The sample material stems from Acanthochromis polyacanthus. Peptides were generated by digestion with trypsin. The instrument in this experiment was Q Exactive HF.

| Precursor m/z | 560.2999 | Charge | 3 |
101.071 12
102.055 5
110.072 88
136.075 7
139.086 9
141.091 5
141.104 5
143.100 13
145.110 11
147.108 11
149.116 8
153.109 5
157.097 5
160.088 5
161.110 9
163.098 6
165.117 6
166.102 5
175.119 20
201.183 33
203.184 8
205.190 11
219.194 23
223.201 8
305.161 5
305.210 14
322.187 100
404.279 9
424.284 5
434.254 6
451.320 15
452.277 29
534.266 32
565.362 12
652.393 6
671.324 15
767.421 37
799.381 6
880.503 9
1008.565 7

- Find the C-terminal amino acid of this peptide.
  Arginine, written R.

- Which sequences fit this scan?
  [iTRAQ8plex]-FLSDLQHPDFR (near certain)

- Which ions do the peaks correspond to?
  101.071 is Q immonium, 110.072 is H immonium, 175.119 is y1, 305.161 is y2-NH3, 305.210 is intact tag, 322.187 is y2, 424.284 is a1, 452.277 is b1, 534.266 is y4, 565.362 is b2, 652.393 is b3, 671.324 is y5, 767.421 is b4, 799.381 is y6, 880.503 is b5, 1008.565 is b6

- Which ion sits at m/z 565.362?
  m/z 565.362 is due to b2, that is, the first 2 residues (FL), charge 1+.

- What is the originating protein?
  Syntaxin-binding protein 1 (A0A3Q1FD72), residues 578 to 588.

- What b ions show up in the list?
  b1, b2, b3, b4, b5 and b6.

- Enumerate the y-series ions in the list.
  y1, y2, y4, y5 and y6.